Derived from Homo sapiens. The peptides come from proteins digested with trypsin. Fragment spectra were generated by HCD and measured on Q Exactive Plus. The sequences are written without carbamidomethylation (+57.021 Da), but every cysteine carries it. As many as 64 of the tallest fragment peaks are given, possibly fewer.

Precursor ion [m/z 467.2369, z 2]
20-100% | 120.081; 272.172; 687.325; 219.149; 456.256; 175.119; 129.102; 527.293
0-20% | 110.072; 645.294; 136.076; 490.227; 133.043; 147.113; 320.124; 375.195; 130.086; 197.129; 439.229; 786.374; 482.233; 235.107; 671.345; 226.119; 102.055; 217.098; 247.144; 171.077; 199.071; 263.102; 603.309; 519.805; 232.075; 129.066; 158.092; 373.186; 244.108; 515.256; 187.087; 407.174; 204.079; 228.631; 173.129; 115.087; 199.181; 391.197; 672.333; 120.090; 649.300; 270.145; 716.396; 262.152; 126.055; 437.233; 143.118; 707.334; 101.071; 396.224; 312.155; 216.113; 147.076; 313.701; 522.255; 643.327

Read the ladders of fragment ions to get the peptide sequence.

A precursor at m/z 467.2369 with charge 2+ means a neutral mass of 932.459 Da.

y ladder, read from the C-terminal end, beginning with water plus a proton (19.018):
y1 175.119: +156.101 = R
y2 262.152: +87.033 = S
y4 456.256: +194.104 = perhaps P + P
y5 527.293: +71.037 = A
y6 687.325: +160.032 = C(+57.02)
Step from the final y ion to the whole peptide (MH+): 246.14 = perhaps F + V (order unknown)

b series from the N-terminal end, starting value H+ (1.007):
b2 247.144: +246.137 = perhaps F + V (order unknown)
b3 407.174: +160.030 = C(+57.02)

Reading, N- to C-terminus: [246.137]CA[194.104]SR (unresolved stretches are given as masses).

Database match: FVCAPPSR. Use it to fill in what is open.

Gap 246.137 -> FV (246.137)
Gap 194.104 -> PP (194.106)
Total: 932.454 Da calculated, 932.459 Da from the precursor.

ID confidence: high
Interpreted peaks:
F immonium: 120.081
C(cam) immonium: 133.043
y1-NH3: 158.092
y1: 175.119
CA-CO internal: 204.079
a2: 219.149
y4++: 228.631
CA internal: 232.075
b2: 247.144
y2: 262.152
b3: 407.174
y4-NH3: 439.229
y4: 456.256
y5: 527.293
y6: 687.325